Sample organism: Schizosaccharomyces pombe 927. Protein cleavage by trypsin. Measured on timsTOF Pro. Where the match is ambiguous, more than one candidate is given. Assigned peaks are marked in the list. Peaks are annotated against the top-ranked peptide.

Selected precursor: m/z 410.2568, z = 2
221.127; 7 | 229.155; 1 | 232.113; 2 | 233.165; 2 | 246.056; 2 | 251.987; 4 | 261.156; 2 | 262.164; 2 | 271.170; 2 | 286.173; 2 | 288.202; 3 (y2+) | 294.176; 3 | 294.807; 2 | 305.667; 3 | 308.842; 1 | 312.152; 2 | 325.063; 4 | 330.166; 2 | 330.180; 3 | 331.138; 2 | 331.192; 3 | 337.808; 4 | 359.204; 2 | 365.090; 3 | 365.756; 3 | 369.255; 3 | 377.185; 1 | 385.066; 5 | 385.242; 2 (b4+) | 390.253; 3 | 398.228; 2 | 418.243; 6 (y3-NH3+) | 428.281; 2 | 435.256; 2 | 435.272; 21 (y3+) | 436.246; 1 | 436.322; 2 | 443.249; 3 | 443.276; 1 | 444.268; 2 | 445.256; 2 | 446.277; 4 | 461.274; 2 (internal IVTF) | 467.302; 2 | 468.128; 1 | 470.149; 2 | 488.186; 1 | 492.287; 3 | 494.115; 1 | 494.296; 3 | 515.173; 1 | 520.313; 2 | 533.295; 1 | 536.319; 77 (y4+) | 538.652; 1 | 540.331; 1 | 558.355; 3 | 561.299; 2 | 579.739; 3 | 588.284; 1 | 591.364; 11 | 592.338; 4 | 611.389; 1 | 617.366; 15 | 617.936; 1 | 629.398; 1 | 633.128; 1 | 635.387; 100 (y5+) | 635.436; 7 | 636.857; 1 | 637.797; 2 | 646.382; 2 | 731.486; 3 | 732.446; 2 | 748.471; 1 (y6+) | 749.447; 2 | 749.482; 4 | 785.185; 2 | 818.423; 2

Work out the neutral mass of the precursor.
It is 818.499 Da, since (m/z − 1.00728) × 2 gives that value.

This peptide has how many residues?
7 residues long.

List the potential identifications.
AIVTFLR
Est. probability: 99%
Other possibilities: none